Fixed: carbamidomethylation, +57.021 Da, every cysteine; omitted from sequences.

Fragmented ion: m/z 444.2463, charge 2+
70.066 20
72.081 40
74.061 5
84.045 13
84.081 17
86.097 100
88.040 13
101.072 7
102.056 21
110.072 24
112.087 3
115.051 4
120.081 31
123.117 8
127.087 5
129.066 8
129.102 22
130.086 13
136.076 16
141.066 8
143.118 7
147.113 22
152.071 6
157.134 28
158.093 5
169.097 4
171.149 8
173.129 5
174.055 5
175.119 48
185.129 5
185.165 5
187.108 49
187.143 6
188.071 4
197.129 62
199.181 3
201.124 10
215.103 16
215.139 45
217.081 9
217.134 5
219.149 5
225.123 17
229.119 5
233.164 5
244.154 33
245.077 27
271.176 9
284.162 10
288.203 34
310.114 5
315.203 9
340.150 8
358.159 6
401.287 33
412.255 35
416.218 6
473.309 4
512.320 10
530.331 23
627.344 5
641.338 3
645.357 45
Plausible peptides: {"EIDELLR": "possible, 60%", "ELDELLR": "possible, 40%"}
The sequence fits with Ile and with Leu.
Identified fragments for the leading candidate: 84.045 = imm(E-H2O); 86.097 = imm(L/I); 88.040 = imm(D); 102.056 = a1; 112.087 = imm(R-NH3); 158.093 = y1-NH3; 175.119 = y1; 215.139 = a2; 225.123 = b2-H2O; 271.176 = y2-NH3; 288.203 = y2; 340.150 = b3-H2O; 358.159 = b3; 401.287 = y3; 512.320 = y4-H2O; 530.331 = y4; 627.344 = y5-H2O; 645.357 = y5

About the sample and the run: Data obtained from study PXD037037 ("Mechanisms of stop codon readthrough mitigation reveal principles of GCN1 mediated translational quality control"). Organisms in this study: Caenorhabditis elegans and Homo sapiens. enzyme=trypsin. Instrument: Q Exactive HF; fragmentation: HCD.